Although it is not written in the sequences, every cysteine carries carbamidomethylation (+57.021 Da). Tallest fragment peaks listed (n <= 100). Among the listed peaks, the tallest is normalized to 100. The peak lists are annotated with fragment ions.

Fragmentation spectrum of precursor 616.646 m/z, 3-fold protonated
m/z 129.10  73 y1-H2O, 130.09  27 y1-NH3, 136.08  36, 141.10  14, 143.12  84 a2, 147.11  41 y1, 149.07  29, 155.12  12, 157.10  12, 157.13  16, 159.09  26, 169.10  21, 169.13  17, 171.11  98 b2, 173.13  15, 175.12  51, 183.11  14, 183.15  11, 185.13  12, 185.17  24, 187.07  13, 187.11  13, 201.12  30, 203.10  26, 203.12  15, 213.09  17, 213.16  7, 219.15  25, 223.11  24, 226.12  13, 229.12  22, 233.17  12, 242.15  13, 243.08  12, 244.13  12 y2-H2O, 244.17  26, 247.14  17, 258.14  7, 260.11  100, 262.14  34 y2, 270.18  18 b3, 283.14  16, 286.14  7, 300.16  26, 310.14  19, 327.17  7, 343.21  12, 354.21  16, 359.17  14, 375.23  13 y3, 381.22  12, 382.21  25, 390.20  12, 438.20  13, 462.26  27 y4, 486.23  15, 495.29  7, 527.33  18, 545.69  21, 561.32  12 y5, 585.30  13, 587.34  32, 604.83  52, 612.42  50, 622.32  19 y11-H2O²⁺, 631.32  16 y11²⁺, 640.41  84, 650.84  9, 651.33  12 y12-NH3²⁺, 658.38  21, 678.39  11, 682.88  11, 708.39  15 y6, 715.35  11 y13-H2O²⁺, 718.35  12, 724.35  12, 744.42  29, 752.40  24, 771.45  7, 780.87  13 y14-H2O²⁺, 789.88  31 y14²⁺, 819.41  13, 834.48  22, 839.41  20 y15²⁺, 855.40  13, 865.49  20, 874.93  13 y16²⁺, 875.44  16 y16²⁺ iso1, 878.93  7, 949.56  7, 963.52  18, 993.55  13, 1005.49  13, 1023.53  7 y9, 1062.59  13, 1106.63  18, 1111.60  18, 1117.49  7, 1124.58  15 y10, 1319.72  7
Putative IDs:
1. VAVMEGHTESVFVSLDK: 99%
Mods: none | Formula: C81H130N20O27S | Monoisotopic mass: 1846.9135 Da | Intensity explained: 30% | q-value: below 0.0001
Probable second peptide in the scan: MQVPAGGVIQLSQGVHPK (3+, m/z 616.01): y2 244.17, b2 260.11, b3 359.17, y3 381.22, y7 752.40, y8 865.49, y9 993.55, y10 1106.63

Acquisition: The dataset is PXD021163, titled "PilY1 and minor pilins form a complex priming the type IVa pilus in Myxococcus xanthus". organism=Myxococcus xanthus DK 1622. Experimental condition: strain: DK1622 derivative. Protein digestion was performed with trypsin. The mass spectrometer was Q Exactive.